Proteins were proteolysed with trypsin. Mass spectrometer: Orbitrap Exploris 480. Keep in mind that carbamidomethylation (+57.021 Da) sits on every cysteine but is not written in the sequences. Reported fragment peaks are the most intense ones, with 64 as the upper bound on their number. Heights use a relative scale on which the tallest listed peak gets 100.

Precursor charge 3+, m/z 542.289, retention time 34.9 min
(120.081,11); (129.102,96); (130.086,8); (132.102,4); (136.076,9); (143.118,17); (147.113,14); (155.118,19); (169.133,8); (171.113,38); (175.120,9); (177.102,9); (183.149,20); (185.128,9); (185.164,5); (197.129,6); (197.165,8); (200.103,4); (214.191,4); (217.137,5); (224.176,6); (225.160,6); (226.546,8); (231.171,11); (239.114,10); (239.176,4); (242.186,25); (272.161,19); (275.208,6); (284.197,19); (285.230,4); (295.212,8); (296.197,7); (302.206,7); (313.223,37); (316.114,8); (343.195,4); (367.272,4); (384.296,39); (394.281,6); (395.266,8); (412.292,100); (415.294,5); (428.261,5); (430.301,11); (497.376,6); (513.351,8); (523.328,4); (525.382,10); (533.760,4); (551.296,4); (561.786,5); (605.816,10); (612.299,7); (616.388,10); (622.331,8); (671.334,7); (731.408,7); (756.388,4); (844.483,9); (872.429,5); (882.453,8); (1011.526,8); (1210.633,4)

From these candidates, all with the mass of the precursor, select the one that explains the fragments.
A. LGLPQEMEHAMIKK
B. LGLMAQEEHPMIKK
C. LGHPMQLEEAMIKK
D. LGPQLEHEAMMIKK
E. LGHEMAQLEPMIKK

B

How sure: confident
Fragment assignments:
y1-H2O	129.10
y1-NH3	130.09
a2	143.12
y1	147.11
b2	171.11
y2	275.21
b3	284.20
y9-NH3++	561.79
y10++	605.82
y5	616.39
y11++	671.33
y13++	756.39
y8	1011.53
y10	1210.63